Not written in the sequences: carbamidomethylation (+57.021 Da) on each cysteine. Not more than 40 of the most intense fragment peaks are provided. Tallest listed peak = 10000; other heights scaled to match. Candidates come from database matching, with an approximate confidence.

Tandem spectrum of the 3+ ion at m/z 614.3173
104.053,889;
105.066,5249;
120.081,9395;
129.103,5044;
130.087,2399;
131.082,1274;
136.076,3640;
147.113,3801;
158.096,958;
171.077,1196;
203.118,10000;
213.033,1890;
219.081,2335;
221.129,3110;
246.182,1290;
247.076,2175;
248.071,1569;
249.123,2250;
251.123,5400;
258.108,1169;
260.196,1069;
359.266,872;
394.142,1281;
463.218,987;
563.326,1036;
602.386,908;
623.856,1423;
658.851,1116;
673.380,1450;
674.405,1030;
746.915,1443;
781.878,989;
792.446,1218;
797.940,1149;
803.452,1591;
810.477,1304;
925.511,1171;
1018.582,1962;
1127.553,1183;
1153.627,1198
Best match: SCTFVDISKESIDIVK
How sure: 99%
Chemical formula: C80H133N19O28S
Mass error: +0.7 ppm
Bond coverage: 10 of 15
Protein: Rna methyltransferase, rsmd family (CD630_25590, Q182P7)
Position in protein: 66-81
Species: Clostridioides difficile
Measured neutral mass: 1839.930 Da
Annotation: 147.113 y1; 246.182 y2; 359.266 y3; 674.405 y6; 803.452 y7; 1018.582 y9; 623.856 y11++; 673.380 y12++; 746.915 y13++; 248.071 b2; 129.103 y1-H2O; 130.087 y1-NH3; 463.218 int. TFVD; 120.081 immonium F
Probably mixed in: FMDMYDLDAHVDKIK, charge 3, m/z 614.29; its peaks: 260.196 y2; 394.142 b3; 602.386 y5; 925.511 y8; 1153.627 y10

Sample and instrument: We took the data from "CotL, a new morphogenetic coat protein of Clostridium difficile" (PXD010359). The material is from Clostridioides difficile 630. Sample details: strain: 630; material: spores; extract: total spore proteins, urea 8 M. Enzyme used for proteolysis: trypsin. MS instrument: Q Exactive HF | fragmentation: HCD.